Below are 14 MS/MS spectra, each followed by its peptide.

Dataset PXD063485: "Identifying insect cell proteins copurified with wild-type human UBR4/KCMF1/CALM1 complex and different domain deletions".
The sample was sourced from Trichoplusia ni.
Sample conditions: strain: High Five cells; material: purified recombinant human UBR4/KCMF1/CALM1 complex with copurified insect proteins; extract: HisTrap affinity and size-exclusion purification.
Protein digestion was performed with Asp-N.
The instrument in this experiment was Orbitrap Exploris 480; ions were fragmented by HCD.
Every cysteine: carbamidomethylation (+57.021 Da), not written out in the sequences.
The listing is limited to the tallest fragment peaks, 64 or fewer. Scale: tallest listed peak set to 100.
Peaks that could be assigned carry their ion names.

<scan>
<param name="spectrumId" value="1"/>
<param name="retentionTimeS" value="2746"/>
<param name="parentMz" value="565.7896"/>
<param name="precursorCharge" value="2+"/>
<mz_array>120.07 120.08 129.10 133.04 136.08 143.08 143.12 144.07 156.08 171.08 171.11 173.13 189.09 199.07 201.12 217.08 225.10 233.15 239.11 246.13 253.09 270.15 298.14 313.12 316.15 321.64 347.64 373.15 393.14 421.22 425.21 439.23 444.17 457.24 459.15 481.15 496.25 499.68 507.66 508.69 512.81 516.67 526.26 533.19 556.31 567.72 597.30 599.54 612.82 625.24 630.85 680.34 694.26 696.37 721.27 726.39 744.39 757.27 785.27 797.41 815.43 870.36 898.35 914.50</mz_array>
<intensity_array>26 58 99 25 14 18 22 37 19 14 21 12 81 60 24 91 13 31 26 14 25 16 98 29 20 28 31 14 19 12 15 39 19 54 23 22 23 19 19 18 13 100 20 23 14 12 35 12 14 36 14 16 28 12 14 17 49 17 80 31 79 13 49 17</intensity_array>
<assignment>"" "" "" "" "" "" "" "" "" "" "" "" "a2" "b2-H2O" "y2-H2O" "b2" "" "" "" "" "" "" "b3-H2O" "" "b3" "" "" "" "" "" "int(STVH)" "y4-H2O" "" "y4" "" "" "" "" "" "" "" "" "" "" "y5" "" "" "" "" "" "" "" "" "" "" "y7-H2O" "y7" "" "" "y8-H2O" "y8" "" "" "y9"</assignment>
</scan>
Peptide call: DTVASTVHTTV
Assignment confidence: 0.99
Molecular formula: C47H79N13O19; Calculated mass: 1129.5615 Da; Mass error: +2.8 ppm; Order taken from the database: D1-T2, S5-T6, H8-V11

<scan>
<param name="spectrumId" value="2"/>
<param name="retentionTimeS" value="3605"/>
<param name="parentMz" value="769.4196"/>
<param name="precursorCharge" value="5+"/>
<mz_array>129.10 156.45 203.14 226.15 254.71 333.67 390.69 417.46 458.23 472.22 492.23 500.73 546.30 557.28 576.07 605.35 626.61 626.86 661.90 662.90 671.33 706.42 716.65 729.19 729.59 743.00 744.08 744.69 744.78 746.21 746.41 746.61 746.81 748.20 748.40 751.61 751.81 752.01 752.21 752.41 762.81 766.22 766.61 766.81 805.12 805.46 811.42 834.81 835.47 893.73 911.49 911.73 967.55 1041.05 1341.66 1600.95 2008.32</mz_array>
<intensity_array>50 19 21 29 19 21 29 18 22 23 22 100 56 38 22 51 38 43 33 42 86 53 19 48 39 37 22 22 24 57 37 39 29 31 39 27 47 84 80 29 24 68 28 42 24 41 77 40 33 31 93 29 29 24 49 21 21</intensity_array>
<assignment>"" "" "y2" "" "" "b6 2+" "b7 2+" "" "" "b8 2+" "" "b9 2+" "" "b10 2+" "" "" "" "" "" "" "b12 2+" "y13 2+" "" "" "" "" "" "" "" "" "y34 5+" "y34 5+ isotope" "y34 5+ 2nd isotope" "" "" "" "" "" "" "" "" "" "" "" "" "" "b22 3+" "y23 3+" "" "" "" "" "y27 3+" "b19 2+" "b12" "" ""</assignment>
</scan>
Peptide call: DGRVHTNYGIIDPKTGKIDHVDPKTGKQEIKQAIA
Assignment confidence: 0.90
Molecular formula: C168H276N50O53; Calculated mass: 3842.0439 Da; Mass error: +4.6 ppm; Order taken from the database: G2-T6, I11-D12, P13-D19, H20-D22, P23-A33, I34-A35

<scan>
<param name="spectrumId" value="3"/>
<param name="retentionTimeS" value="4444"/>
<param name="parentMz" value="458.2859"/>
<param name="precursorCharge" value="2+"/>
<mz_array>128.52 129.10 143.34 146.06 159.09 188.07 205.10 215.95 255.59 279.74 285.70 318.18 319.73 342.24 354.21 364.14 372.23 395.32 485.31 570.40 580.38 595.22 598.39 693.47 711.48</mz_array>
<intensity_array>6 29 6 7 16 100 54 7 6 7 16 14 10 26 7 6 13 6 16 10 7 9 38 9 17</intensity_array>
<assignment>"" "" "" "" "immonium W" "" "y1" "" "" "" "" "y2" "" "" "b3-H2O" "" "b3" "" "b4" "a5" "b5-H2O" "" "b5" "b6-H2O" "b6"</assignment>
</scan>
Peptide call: DKKLIIW
Assignment confidence: 0.99
Molecular formula: C45H74N10O10; Calculated mass: 914.5589 Da; Mass error: -1.8 ppm; Order taken from the database: D1-K3

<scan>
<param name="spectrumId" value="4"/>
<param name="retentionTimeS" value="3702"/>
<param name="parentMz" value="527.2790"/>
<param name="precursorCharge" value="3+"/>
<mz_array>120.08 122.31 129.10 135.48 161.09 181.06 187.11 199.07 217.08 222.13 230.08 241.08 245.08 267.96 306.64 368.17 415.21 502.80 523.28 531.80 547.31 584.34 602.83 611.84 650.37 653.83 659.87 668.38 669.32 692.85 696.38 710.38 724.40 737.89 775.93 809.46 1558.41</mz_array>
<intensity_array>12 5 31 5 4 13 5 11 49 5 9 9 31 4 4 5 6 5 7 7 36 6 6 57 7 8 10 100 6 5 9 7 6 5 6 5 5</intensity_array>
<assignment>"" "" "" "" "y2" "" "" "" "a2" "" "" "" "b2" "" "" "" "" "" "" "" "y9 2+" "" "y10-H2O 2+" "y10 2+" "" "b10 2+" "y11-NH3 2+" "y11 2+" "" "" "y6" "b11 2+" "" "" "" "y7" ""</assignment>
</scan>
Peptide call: DELEQRLHRELAA
Assignment confidence: 0.99
Molecular formula: C66H110N22O23; Calculated mass: 1578.8114 Da; Mass error: +2.4 ppm; Order taken from the database: D1-E2, Q5-R6, H8-E10

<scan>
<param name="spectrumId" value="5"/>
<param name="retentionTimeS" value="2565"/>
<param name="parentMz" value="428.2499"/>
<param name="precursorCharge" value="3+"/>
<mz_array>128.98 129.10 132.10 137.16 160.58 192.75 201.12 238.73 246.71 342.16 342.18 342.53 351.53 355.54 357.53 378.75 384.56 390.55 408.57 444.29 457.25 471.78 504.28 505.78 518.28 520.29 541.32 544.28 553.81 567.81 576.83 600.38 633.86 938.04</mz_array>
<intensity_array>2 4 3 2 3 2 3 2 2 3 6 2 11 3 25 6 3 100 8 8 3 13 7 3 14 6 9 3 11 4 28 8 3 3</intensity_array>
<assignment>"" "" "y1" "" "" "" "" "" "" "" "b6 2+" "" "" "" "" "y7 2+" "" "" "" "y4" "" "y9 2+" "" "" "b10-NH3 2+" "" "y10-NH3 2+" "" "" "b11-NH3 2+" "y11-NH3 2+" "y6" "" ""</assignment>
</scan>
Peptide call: [+42.0106]-AARGERGVGRVL
Assignment confidence: 0.90
Molecular formula: C53H95N21O16; Calculated mass: 1281.7266 Da; Mass error: +1.0 ppm; Order taken from the database: A1-R3, G4-E5, G7-V8, G9-V11

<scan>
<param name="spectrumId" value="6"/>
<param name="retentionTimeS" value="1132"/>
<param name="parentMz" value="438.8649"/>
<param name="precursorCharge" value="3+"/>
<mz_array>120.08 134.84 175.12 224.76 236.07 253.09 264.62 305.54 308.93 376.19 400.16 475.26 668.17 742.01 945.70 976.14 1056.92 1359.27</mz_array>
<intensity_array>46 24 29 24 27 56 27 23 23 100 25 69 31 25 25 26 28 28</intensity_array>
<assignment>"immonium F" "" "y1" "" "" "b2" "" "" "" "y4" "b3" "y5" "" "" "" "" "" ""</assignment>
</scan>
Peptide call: DHFESSHVSGGR
Assignment confidence: 0.90
Molecular formula: C54H79N19O20; Calculated mass: 1313.5749 Da; Mass error: -1.5 ppm; Order taken from the database: D1-H2, E4-H7, S9-G11

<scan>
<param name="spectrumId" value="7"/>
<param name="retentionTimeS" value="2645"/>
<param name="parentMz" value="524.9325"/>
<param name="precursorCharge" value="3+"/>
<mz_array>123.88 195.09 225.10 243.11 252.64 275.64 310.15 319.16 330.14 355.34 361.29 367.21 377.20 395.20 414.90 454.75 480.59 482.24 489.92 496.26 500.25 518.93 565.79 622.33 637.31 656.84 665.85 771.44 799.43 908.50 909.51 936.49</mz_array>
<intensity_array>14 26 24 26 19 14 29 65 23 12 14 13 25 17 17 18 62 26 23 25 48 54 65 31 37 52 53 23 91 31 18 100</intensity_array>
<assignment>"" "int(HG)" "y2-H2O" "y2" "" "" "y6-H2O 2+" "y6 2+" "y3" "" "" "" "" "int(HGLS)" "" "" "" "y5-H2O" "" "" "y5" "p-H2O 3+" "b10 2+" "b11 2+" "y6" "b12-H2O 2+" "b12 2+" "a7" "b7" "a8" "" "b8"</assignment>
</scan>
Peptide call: DELRTLAHHGLSHS
Assignment confidence: 0.90
Molecular formula: C66H105N23O22; Calculated mass: 1571.7805 Da; Mass error: -3.0 ppm; Order taken from the database: D1-A7, H13-S14

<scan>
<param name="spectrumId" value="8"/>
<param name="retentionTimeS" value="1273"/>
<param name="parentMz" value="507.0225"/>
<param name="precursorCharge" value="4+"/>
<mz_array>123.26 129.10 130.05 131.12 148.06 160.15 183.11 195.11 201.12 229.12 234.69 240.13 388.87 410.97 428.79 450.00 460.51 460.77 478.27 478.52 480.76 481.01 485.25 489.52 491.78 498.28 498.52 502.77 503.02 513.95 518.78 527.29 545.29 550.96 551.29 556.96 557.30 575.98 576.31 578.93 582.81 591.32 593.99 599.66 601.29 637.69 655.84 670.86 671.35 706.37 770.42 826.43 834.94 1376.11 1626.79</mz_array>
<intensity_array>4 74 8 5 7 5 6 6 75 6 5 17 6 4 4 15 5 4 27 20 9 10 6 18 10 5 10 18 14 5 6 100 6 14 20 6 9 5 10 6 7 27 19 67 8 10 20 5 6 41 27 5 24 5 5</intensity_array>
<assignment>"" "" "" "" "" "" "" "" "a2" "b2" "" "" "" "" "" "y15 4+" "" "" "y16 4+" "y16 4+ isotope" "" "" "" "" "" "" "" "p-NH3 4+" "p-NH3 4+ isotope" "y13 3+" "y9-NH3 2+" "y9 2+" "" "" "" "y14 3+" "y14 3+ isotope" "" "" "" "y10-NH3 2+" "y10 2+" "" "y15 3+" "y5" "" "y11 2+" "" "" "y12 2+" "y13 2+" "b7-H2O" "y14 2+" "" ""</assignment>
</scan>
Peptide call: DLKEKTEQPAKRPREEA
Assignment confidence: 0.99
Molecular formula: C85H145N27O30; Calculated mass: 2024.0651 Da; Mass error: -2.1 ppm; Order taken from the database: P9-R12, P13-A17

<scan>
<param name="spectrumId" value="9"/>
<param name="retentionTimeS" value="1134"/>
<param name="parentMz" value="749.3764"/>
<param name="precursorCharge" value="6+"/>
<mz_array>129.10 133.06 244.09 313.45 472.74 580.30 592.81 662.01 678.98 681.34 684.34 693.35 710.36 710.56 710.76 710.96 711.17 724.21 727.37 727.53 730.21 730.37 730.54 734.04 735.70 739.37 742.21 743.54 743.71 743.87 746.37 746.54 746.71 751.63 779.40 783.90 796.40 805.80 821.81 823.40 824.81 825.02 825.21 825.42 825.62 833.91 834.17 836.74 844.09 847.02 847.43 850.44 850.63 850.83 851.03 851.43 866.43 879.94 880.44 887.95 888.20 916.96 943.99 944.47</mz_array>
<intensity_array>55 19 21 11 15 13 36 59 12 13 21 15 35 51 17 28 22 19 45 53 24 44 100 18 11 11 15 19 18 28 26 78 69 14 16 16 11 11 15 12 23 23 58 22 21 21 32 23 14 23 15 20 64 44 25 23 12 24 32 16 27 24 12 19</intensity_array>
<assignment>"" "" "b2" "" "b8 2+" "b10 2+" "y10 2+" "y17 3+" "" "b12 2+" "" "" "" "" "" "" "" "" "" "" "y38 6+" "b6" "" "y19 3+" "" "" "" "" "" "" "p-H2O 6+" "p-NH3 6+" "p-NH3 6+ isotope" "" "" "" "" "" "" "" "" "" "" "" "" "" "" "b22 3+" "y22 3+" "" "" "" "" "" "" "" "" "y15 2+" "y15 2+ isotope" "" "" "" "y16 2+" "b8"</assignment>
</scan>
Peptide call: DQKTEKVDSKSDKSEQKSDKSEPKSEKTEHRSERAETKA
Assignment confidence: 0.90
Molecular formula: C182H308N58O74; Calculated mass: 4490.2121 Da; Mass error: +0.6 ppm; Order taken from the database: K3-K6, V7-D8, S9-K10, S11-D12, K13-K17, S18-K20, S21-E22, S25-E29, H30-A39

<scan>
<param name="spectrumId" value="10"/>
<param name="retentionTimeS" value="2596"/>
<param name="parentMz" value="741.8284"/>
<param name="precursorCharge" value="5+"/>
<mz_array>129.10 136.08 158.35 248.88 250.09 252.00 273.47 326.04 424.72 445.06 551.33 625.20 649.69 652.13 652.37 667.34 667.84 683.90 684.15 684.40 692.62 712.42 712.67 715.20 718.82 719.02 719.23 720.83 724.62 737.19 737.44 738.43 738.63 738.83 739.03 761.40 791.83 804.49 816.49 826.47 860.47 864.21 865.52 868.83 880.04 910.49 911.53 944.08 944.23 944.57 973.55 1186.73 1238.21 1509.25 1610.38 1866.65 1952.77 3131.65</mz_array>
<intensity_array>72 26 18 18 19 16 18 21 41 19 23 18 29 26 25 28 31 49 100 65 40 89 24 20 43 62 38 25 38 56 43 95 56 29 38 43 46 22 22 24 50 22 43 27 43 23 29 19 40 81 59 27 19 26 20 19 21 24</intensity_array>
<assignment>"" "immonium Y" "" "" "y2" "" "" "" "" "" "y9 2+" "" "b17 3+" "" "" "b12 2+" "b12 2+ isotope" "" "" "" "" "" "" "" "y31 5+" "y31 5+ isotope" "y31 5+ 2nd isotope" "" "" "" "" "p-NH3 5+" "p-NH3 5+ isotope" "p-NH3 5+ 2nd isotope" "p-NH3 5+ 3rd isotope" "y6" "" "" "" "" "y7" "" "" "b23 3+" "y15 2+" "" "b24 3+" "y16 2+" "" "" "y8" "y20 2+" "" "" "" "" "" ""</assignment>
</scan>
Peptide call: DRKQQGYGGQSKPIFKKKAKTTKKIVLRLECA
Assignment confidence: 0.90
Molecular formula: C164H282N50O45S; Calculated mass: 3704.1036 Da; Mass error: +0.5 ppm; Order taken from the database: R2-K12, P13-K16, K18-K23, L27-E30, C31-A32

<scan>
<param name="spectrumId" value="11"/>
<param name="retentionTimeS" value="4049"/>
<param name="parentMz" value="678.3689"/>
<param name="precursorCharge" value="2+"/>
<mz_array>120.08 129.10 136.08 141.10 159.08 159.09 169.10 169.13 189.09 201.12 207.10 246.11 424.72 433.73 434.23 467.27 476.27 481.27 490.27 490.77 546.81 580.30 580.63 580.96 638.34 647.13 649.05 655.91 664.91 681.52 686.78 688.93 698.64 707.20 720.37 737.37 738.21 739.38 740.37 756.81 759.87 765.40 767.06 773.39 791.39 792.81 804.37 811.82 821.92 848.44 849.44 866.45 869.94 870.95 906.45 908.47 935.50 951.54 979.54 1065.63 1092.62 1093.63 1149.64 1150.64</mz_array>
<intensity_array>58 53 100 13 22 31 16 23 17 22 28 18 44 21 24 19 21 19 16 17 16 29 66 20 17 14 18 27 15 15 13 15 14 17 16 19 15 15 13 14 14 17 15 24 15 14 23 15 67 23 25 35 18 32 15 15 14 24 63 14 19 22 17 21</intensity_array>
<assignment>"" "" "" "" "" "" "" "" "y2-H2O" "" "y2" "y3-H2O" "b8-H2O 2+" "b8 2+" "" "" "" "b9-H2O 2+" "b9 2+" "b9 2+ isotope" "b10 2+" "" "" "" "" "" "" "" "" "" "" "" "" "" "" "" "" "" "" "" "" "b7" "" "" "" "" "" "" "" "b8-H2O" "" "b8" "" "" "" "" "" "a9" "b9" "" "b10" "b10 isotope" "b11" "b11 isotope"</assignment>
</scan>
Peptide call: DSHRVIGTLLGTS
Assignment confidence: 0.90
Molecular formula: C57H98N18O20; Calculated mass: 1354.7205 Da; Mass error: +2.0 ppm; Order taken from the database: D1-G7, T12-S13

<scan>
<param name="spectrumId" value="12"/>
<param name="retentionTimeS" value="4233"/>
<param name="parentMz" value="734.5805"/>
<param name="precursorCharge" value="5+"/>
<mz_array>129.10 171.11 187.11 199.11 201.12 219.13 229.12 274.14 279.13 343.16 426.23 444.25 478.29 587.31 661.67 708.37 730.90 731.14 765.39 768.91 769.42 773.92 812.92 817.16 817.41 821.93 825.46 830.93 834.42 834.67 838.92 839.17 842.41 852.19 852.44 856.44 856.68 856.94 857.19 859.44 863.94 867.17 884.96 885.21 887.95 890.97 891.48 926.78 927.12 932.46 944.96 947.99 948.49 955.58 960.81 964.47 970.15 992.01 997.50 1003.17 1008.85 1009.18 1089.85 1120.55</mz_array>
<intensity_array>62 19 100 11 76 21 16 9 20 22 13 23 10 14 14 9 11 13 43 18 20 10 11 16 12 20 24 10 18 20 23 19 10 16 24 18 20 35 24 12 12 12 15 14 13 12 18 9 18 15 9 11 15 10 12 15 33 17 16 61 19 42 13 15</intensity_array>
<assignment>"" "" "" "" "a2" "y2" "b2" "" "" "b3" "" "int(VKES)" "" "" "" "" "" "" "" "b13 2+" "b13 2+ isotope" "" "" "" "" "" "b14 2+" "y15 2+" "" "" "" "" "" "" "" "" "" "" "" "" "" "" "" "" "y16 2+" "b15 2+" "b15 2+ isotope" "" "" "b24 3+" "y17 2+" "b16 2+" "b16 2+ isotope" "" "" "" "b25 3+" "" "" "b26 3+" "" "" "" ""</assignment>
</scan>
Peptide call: DLNVEKPNKRVNELMNNDDERSPSIVKESVIS
Assignment confidence: 0.90
Molecular formula: C153H258N46O56S; Calculated mass: 3667.8476 Da; Mass error: +5.1 ppm; Order taken from the database: D1-L2, V4-E13, D18-S24, K27-V30, I31-S32

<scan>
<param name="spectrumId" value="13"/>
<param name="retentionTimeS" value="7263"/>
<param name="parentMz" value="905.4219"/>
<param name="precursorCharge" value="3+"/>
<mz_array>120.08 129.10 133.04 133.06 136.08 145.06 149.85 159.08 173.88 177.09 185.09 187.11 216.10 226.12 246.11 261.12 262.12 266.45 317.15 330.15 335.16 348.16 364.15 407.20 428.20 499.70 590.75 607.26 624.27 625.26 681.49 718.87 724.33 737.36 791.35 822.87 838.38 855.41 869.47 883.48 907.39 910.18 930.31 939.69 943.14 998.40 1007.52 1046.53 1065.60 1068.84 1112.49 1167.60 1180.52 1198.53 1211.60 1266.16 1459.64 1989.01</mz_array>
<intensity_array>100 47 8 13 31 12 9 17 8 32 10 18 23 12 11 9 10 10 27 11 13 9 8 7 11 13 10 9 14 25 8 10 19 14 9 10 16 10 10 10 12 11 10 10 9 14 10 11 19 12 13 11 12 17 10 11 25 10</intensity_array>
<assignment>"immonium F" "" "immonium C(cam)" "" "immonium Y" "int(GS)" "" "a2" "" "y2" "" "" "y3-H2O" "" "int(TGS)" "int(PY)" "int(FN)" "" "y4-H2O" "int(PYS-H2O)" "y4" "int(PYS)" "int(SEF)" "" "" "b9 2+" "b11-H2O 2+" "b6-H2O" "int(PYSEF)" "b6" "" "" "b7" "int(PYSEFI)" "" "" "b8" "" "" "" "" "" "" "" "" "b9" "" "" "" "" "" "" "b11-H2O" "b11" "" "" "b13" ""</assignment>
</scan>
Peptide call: DAHTAEVNCLSFNPYSEFILATGSA
Assignment confidence: 0.90
Molecular formula: C119H176N30O41S; Calculated mass: 2713.2330 Da; Mass error: +4.0 ppm; Order taken from the database: D1-E6, L10-S11, F12-N13, P14-A21, T22-G23, S24-A25

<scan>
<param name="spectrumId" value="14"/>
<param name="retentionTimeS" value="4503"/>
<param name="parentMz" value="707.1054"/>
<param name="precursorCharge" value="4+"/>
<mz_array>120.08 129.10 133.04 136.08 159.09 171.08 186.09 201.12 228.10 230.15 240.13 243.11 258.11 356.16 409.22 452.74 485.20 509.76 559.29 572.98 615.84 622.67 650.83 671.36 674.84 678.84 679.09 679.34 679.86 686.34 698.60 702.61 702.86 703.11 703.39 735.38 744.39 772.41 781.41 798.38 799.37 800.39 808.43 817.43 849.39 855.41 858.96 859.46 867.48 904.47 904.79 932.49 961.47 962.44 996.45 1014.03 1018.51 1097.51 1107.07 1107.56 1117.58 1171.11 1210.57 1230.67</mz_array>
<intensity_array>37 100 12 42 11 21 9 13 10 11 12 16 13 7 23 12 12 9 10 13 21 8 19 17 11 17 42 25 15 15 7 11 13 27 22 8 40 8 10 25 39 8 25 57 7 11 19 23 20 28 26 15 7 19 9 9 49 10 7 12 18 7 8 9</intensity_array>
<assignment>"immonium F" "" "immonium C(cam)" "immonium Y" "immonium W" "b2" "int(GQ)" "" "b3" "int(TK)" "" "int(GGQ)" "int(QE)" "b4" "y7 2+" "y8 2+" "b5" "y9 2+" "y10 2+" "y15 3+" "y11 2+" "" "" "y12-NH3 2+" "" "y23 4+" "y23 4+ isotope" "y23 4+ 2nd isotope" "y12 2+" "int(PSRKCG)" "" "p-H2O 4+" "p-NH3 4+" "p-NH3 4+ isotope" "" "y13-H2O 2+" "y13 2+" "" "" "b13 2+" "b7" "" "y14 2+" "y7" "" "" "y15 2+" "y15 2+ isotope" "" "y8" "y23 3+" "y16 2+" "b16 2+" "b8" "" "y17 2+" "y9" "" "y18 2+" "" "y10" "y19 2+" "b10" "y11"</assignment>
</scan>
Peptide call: [+42.0106]-AGGQEKWYFTKEQLVNSPSRKCGL
Assignment confidence: 0.99
Molecular formula: C125H193N35O38S; Calculated mass: 2824.3966 Da; Mass error: -1.5 ppm; Order taken from the database: P18-L24